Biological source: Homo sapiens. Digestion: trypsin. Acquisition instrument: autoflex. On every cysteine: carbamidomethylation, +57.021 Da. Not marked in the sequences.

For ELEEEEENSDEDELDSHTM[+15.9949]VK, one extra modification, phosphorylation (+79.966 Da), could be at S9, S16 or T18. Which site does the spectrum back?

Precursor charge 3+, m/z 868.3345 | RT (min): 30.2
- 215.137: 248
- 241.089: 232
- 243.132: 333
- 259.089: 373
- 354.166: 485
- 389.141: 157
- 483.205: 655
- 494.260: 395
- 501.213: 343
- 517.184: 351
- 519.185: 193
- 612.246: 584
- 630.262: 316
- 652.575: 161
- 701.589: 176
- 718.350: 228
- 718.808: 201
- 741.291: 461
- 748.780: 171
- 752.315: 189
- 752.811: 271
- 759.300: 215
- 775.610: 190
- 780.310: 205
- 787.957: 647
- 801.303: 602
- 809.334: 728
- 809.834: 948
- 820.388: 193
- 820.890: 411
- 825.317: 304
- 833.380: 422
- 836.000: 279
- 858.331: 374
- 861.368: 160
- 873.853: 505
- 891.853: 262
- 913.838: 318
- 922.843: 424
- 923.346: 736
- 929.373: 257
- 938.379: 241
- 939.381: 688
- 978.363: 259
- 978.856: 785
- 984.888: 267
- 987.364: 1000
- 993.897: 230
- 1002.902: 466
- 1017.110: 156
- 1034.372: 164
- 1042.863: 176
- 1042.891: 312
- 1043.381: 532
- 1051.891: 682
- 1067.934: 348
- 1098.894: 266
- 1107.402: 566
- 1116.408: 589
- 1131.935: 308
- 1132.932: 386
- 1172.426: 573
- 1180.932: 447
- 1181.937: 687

What is seen for y6 at 718.350 and y7 at 833.380 fits S9 and does not fit S16. For y4 at 494.260, y6 at 718.350 and y7 at 833.380, S9 gives a match and placement on T18 gives none. The position is S9, as in ELEEEEENS[+79.9663]DEDELDSHTM[+15.9949]VK.

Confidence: 99%
What each peak is: [(987.364, "y16++"), (809.834, "y14-H3PO4++ 13C"), (978.856, "y16-NH3++"), (923.346, "y15++ 13C"), (809.334, "y14-H3PO4++"), (1051.891, "y17++"), (483.205, "b4-H2O"), (801.303, "y13++"), (1116.408, "y18++"), (612.246, "b5-H2O"), (1172.426, "y19-NH3++"), (1107.402, "y18-H2O++"), (1043.381, "y17-NH3++"), (873.853, "y15-H3PO4++"), (354.166, "b3-H2O"), (1002.902, "y17-H3PO4++"), (741.291, "b6-H2O"), (1180.932, "y19++"), (922.843, "y15++"), (833.380, "y7"), (494.260, "y4"), (858.331, "y14++"), (501.213, "b4"), (243.132, "b2"), (913.838, "y15-H2O++"), (630.262, "b5"), (1042.891, "y17-H2O++"), (1131.935, "y19-H3PO4++"), (825.317, "y20+++"), (752.811, "y13-H3PO4++ 13C"), (978.363, "y16-H2O++"), (215.137, "a2"), (938.379, "y16-H3PO4++"), (718.350, "y6"), (759.300, "b6"), (752.315, "y13-H3PO4++")]